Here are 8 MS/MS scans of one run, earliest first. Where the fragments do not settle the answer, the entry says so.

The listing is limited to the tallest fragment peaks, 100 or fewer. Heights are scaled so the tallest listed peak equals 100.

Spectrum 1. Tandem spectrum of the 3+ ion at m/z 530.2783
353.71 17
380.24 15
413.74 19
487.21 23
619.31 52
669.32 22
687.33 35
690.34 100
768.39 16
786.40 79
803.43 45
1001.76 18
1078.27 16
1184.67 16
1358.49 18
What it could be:
  KNDEVTVIAGN(+0.98)DKGK (0.70)
Observed mass: 1587.813 Da
Peak identities: 487.21 (b4), 619.31 (y6), 669.32 (b6-H2O), 687.33 (b6), 690.34 (y7), 768.39 (b7-H2O), 786.40 (b7), 803.43 (y8)

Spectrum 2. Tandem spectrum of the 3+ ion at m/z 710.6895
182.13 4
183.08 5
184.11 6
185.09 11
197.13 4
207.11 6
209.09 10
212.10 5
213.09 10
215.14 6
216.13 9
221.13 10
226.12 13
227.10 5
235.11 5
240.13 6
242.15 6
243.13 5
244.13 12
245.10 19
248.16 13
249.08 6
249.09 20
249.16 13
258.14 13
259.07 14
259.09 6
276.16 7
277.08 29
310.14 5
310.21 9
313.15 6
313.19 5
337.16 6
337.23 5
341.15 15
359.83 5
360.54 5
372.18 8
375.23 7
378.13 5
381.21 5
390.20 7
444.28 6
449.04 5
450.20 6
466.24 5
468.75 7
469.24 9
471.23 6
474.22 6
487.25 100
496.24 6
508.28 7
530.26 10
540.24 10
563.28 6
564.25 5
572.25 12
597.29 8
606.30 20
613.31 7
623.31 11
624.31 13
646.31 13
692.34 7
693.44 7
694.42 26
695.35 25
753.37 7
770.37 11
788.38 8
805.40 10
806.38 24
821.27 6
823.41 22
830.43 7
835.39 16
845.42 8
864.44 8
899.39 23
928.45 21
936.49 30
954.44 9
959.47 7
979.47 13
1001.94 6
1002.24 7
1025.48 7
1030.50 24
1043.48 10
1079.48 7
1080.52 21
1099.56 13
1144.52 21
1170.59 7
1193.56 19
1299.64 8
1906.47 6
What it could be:
  DKSKEEIEAYLQAHPNEK as its M+1 isotope (0.99)
Calculated mass: 2128.0437 Da | Protein match: 30S ribosomal protein S1 (rpsA, Q8KFN4) | Observed mass: 2129.047 Da (M+1 peak)
Peak identities: 184.11 (internal PN-CO), 207.11 (internal AY-CO), 212.10 (internal PN), 215.14 (internal EI-CO), 216.13 (a2), 221.13 (b4-H2O(2+)), 226.12 (b2-H2O), 227.10 (b2-NH3), 235.11 (internal AY), 242.15 (internal LQ), 243.13 (internal EI), 244.13 (b2), 258.14 (y2-H2O), 259.09 (internal EE), 276.16 (y2), 313.15 (b3-H2O), 313.19 (internal LQA), 337.16 (internal QAH), 341.15 (internal PNE), 372.18 (internal EEI), 390.20 (y3), 468.75 (y8(2+)), 469.24 (y4-H2O), 471.23 (b8-H2O(2+)), 474.22 (internal SKEE), 487.25 (y4), 597.29 (b10(2+)), 606.30 (y5-H2O), 624.31 (y5), 695.35 (y6), 753.37 (b13(2+)), 805.40 (y7-H2O), 806.38 (y7-NH3), 823.41 (y7), 830.43 (b7), 936.49 (y8), 959.47 (b8), 1030.50 (b9), 1099.56 (y9), 1170.59 (y10), 1193.56 (b10)

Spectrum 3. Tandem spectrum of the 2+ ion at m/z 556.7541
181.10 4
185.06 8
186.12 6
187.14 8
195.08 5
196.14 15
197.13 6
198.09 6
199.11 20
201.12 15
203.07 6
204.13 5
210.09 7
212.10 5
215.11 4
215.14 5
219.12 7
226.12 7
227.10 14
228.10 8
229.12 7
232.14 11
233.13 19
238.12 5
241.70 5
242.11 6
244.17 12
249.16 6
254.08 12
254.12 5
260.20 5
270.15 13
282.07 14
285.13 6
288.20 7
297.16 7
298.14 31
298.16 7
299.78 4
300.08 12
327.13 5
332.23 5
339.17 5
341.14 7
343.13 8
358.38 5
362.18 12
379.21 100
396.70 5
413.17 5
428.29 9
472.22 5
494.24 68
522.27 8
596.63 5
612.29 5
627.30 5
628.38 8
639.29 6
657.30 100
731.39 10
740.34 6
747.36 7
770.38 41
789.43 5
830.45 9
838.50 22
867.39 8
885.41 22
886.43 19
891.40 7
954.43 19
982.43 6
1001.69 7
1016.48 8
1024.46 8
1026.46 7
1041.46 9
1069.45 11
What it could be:
  ASS(-18.01)DLYDFGR (0.65)
  ASSD(-18.01)LYDFGR (0.15)
  AS(-18.01)SDLYDFGR (0.05)
Protein match: Sulfur oxidation protein SoxB (soxB, Q8KDM5) | Observed mass: 1111.494 Da
Peak identities (top candidate): 185.06 (internal S(-18.01)D), 201.12 (internal DL-CO), 210.09 (b3-H2O), 215.11 (y2-NH3), 228.10 (b3), 229.12 (internal DL), 232.14 (y2), 298.14 (internal S(-18.01)DL), 343.13 (b4), 362.18 (y3-NH3), 379.21 (y3), 494.24 (y4), 639.29 (y5-H2O), 657.30 (y5), 770.38 (y6), 867.39 (y7-H2O), 885.41 (y7), 954.43 (y8), 1041.46 (y9)

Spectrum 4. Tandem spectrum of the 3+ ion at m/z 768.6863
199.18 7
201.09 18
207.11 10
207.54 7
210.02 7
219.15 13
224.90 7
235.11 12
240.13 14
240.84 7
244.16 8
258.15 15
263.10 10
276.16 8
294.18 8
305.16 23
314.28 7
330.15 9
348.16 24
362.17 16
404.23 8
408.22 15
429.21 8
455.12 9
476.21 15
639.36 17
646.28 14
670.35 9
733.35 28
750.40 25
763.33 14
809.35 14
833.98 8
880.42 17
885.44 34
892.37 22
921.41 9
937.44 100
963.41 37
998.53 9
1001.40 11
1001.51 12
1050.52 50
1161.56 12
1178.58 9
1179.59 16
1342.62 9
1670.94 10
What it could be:
  ST(-18.01)EKDGYEAYQLGFGERDEK (0.10)
  STEKD(-18.01)GYEAYQLGFGERDEK (0.10)
  S(-18.01)TEKDGYEAYQLGFGERDEK (0.05)
  STE(-18.01)KDGYEAYQLGFGERDEK (0.05)
Observed mass: 2303.037 Da
Peak identities (top candidate): 201.09 (internal EA), 207.11 (internal AY-CO), 235.11 (internal AY), 258.15 (y2-H2O), 276.16 (y2), 733.35 (y6), 763.33 (b7), 880.42 (y7), 892.37 (b8), 937.44 (y8), 963.41 (b9), 1050.52 (y9), 1161.56 (y10-NH3), 1178.58 (y10)

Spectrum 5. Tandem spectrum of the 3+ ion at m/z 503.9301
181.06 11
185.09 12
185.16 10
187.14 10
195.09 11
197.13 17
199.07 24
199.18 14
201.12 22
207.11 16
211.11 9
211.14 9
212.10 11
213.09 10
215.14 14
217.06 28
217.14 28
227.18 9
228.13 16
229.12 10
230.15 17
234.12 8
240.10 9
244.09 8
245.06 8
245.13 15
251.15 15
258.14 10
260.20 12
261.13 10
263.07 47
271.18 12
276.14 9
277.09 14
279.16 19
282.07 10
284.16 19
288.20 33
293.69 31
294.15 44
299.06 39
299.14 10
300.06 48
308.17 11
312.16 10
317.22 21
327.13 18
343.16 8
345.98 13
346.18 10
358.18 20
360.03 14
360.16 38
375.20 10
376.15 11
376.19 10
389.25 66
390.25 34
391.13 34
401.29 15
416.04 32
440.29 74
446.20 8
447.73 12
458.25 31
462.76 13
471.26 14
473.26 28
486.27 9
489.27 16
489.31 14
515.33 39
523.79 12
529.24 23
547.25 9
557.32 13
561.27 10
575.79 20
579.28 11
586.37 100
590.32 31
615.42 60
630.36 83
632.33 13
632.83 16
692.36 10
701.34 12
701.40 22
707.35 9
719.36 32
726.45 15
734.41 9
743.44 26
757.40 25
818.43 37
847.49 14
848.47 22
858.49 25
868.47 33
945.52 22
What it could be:
  VTGASYIVETGDGLK (0.90)
Calculated mass: 1508.7722 Da | Protein match: Small ribosomal subunit biogenesis GTPase RsgA (rsgA, Q8KC52) | Observed mass: 1508.768 Da
Peak identities: 201.12 (b2), 230.15 (a3), 258.14 (b3), 260.20 (y2), 317.22 (y3), 471.26 (y5-H2O), 489.27 (y5), 561.27 (b6-H2O), 579.28 (b6), 590.32 (y6), 692.36 (b7), 701.34 (y7-H2O), 719.36 (y7), 818.43 (y8)
Probable co-eluting peptide: QTSFTPFDPVSKR [z=3] - 390.25 (y3), 489.31 (y4), 586.37 (y5), 701.40 (y6), 848.47 (y7), 945.52 (y8)

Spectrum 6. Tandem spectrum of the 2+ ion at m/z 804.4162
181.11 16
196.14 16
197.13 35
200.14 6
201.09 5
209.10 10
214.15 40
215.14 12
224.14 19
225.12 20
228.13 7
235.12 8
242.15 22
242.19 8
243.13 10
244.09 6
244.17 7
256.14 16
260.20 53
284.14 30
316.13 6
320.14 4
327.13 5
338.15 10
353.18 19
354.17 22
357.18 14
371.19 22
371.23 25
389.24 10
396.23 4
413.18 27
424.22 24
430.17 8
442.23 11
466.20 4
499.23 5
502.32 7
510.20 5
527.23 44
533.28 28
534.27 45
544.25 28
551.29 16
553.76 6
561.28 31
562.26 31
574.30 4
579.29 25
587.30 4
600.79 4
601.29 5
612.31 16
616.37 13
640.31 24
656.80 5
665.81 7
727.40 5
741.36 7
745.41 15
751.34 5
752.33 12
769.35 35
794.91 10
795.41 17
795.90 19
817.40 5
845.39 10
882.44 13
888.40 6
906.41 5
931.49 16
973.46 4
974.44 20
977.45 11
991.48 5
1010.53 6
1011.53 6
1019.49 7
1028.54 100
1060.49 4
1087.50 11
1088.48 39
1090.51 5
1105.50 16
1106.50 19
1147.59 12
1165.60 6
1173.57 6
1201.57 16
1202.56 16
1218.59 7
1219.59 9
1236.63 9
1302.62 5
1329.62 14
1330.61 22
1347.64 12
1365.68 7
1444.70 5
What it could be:
  QLEAHPWENIEIK as its M+1 isotope (0.99)
Calculated mass: 1605.8151 Da | Protein match: 30S ribosomal protein S1 (rpsA, Q8KFN4) | Observed mass: 1606.818 Da (M+1 peak)
Peak identities: 181.11 (internal AH-CO), 200.14 (internal NI-CO), 201.09 (internal EA), 209.10 (internal AH), 214.15 (a2), 215.14 (internal LE-CO), 224.14 (b2-H2O), 225.12 (b2-NH3), 228.13 (internal NI), 235.12 (internal HP), 242.15 (b2), 242.19 (y2-H2O), 243.13 (internal LE), 244.09 (internal EN), 256.14 (internal PW-CO), 260.20 (y2), 284.14 (internal PW), 316.13 (internal WE), 320.14 (internal EAH-H2O), 338.15 (internal EAH), 353.18 (b3-H2O), 354.17 (b3-NH3), 357.18 (internal ENI), 371.19 (b3), 371.23 (y3-H2O), 389.24 (y3), 413.18 (internal PWE), 424.22 (b4-H2O), 430.17 (internal WEN), 442.23 (b4), 502.32 (y4), 527.23 (internal PWEN), 544.25 (b9-H2O(2+)), 551.29 (a5), 561.28 (b5-H2O), 562.26 (b5-NH3), 574.30 (y9-H2O(2+)), 579.29 (b5), 600.79 (b10-H2O(2+)), 601.29 (b10-NH3(2+)), 616.37 (y5), 640.31 (internal PWENI), 665.81 (b11-NH3(2+)), 727.40 (y6-H2O), 745.41 (y6), 769.35 (internal PWENIE), 794.91 (precursor-H2O(2+)), 795.41 (precursor-NH3(2+)), 795.90 (precursor-NH3(2+) iso1), 845.39 (b7-NH3), 931.49 (y7), 974.44 (b8-NH3), 1010.53 (y8-H2O), 1011.53 (y8-H2O iso1), 1028.54 (y8), 1087.50 (b9-H2O), 1088.48 (b9-NH3), 1105.50 (b9), 1106.50 (b9 iso1), 1147.59 (y9-H2O), 1165.60 (y9), 1201.57 (b10-NH3), 1202.56 (b10-NH3 iso1), 1218.59 (b10), 1219.59 (b10 iso1), 1236.63 (y10), 1329.62 (b11-H2O), 1330.61 (b11-NH3), 1347.64 (b11), 1365.68 (y11)

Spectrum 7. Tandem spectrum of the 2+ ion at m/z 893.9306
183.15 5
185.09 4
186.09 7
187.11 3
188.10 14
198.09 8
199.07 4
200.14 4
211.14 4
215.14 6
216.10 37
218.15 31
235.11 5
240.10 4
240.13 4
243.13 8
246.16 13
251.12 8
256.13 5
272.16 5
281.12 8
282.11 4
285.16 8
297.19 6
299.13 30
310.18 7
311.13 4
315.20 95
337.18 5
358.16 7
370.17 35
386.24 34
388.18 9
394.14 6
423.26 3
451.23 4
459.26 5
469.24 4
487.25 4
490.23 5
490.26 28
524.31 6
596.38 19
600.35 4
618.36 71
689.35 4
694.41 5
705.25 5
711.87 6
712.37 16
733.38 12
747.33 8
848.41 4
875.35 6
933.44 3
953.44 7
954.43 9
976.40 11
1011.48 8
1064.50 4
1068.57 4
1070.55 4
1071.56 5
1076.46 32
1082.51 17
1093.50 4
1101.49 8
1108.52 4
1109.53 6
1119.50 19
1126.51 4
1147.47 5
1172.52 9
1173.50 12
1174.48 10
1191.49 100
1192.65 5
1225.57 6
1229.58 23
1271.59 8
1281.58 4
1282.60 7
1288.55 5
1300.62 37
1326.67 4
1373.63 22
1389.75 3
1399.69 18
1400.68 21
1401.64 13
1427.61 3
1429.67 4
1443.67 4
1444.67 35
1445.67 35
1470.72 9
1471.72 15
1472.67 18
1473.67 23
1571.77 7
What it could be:
  NTTAVAFAYDDPIAPAK and a sodium ion in place of a proton (+21.982 Da), position not fixed by the fragments (0.90)
Protein match: Large ribosomal subunit protein uL10 (rplJ, Q8KG17) | Observed mass: 1785.847 Da
Peak identities: 183.15 (internal PI-CO), 188.10 (a2), 198.09 (b2-H2O), 199.07 (b2-NH3), 200.14 (y2-H2O), 211.14 (internal PI), 216.10 (b2), 218.15 (y2), 235.11 (internal AY), 240.13 (internal APA), 272.16 (internal TAV), 297.19 (y3-H2O), 299.13 (b3-H2O), 315.20 (y3), 370.17 (b4-H2O), 386.24 (y4), 388.18 (b4), 459.26 (a5), 469.24 (b5-H2O), 487.25 (b5), 596.38 (y6), 733.38 (y7), 848.41 (y8), 1011.48 (y9), 1064.50 (y10-H2O), 1082.51 (y10), 1174.48 (b11-NH3), 1191.49 (b11), 1229.58 (y11), 1282.60 (y12-H2O), 1288.55 (b12), 1300.62 (y12), 1373.63 (a13), 1399.69 (y13), 1400.68 (y13 iso1), 1401.64 (b13), 1444.67 (a14), 1445.67 (a14 iso1), 1470.72 (y14), 1471.72 (y14 iso1), 1472.67 (b14), 1473.67 (b14 iso1), 1571.77 (y15)

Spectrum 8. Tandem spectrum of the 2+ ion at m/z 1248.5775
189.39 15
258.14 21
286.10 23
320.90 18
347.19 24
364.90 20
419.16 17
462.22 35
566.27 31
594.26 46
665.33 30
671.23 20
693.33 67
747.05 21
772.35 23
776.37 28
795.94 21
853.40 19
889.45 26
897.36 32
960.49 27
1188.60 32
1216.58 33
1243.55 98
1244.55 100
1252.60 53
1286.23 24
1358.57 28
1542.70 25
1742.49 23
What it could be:
  GGLGDGHVM(+15.99)IALDPASSEFYDAEK as its M+1 isotope (0.90)
Calculated mass: 2494.1322 Da | Protein match: Enolase 2 (eno2, Q8KG25) | Observed mass: 2495.140 Da (M+1 peak)
Peak identities: 258.14 (y2-H2O), 347.19 (y3), 462.22 (y4), 566.27 (a7), 594.26 (b7), 665.33 (a8), 693.33 (b8), 772.35 (y6), 776.37 (b9-CH4SO), 853.40 (b18-H2O(2+)), 889.45 (b10-CH4SO), 960.49 (b11-CH4SO), 1188.60 (b13-CH4SO), 1243.55 (y11), 1244.55 (y11 iso1), 1252.60 (b13), 1358.57 (y12), 1542.70 (y14)

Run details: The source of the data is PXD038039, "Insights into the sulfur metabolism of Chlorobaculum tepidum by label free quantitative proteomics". Source organism: Chlorobaculum tepidum TLS. Recorded for this sample: material: whole cell lysate; time: 20 hours post incubation. Protease for the digest: trypsin. Note that fragmentation was by HCD.